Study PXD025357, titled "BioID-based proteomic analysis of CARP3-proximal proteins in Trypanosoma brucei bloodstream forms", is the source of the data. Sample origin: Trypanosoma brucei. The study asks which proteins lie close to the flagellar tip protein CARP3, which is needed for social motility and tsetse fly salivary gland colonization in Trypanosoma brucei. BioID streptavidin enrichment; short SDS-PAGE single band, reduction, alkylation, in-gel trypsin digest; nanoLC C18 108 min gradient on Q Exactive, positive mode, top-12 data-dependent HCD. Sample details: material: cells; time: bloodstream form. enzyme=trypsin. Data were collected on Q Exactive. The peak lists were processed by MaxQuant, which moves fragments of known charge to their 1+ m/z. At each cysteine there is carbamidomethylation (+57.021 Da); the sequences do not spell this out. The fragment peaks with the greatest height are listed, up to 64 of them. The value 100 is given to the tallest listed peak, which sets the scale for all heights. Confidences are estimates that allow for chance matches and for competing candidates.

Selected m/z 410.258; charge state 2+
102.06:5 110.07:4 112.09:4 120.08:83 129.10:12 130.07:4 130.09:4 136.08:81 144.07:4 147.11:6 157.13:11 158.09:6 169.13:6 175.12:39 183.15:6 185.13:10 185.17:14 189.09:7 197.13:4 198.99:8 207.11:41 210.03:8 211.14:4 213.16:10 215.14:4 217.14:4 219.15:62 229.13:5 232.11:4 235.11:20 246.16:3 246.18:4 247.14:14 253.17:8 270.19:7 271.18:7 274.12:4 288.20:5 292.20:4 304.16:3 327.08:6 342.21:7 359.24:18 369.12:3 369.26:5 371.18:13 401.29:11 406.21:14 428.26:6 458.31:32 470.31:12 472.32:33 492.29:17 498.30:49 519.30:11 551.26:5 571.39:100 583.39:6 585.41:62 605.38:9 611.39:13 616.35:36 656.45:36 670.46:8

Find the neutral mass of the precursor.
By the relation M = (m/z − 1.00728) × 2, M is 818.501 Da.

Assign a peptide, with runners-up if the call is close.
YALALLR
ID confidence: high, 99%

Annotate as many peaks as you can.
112.09 -> immonium R-NH3, 136.08 -> immonium Y, 158.09 -> y1-NH3, 175.12 -> y1, 207.11 -> a2, 235.11 -> b2, 270.19 -> y2-H2O, 271.18 -> y2-NH3, 288.20 -> y2, 401.29 -> y3, 472.32 -> y4, 585.41 -> y5, 656.45 -> y6

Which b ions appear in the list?
b2.

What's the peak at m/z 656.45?
The signal at m/z 656.45 corresponds to y6, namely the last 6 residues (ALALLR), charge 1+.

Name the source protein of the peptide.
Exocyst complex component EXOC2/Sec5 N-terminal domain-containing protein (Tb07.26A24.900, Q57X65), residues 338 to 344; the same sequence is also encoded elsewhere (other genes: 2).